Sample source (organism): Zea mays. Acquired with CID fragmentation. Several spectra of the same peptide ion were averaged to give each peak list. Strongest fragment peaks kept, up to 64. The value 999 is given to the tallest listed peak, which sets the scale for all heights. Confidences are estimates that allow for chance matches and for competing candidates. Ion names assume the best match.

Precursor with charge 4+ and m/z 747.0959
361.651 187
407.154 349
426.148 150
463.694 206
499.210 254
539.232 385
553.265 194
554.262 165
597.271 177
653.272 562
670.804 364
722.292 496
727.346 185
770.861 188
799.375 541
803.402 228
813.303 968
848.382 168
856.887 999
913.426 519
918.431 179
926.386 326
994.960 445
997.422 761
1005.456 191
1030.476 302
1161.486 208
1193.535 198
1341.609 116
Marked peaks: 553.265 -> y5, 803.402 -> y7, 918.431 -> y8, 1005.456 -> y9, 1193.535 -> y11, 597.271 -> y11++, 670.804 -> y12++, 727.346 -> y13++, 770.861 -> y14++, 799.375 -> y15++, 856.887 -> y16++, 913.426 -> y17++, 994.960 -> y18++, 1030.476 -> y19++, 426.148 -> b4, 539.232 -> b5, 653.272 -> b6, 813.303 -> b7, 407.154 -> b7++, 926.386 -> b8, 463.694 -> b8++, 997.422 -> b9, 499.210 -> b9++
Likeliest peptide: HC[+57.0215]AGINC[+57.0215]LAYLDGSIFSTSDHLFSGSR
Estimated confidence: 0.99
Share of listed intensity explained: 87%